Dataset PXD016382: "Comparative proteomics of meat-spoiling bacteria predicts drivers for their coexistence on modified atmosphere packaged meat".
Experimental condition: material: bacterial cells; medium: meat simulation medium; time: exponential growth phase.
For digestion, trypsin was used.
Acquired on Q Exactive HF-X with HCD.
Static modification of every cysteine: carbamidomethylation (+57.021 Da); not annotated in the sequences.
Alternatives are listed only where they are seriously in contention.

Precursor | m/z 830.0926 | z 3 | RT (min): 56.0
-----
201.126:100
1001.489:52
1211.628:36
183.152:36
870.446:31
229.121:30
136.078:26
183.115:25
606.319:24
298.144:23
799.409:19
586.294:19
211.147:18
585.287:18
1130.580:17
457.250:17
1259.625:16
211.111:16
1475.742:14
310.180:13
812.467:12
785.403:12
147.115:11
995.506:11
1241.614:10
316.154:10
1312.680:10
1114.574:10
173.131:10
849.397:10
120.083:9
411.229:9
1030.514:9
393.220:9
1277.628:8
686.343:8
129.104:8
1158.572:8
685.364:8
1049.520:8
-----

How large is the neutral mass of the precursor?
Neutral mass: 2487.256 Da; formula: (m/z − 1.00728) × 3.

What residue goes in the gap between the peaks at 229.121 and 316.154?
The spacing comes out at 87.033. That corresponds to serine (S), residue mass 87.032.

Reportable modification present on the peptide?
None to report.

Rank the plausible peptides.
EVSLGYQHVYTPIMANVEFYK
Assignment confidence: 99%

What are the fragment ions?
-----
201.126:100 a2
1001.489:52 y8
1211.628:36 y10
183.152:36 int. PI-CO
870.446:31 y7
229.121:30 b2
136.078:26 imm. Y
183.115:25 ?
606.319:24 y10^2
298.144:23 b3-H2O
799.409:19 y6
586.294:19 y4
211.147:18 int. PI
585.287:18 ?
1130.580:17 y19^2
457.250:17 y3
1259.625:16 b11-H2O
211.111:16 b2-H2O
1475.742:14 y12
310.180:13 y2
812.467:12 ?
785.403:12 ?
147.115:11 y1
995.506:11 b9-H2O
1241.614:10 ?
316.154:10 b3
1312.680:10 y11
1114.574:10 y9
173.131:10 ?
849.397:10 ?
120.083:9 imm. F
411.229:9 b4-H2O
1030.514:9 y17^2
393.220:9 ?
1277.628:8 b11
686.343:8 ?
129.104:8 y1-H2O
1158.572:8 b10-H2O
685.364:8 y5
1049.520:8 ?
-----

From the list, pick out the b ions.
b2, b3 and b11.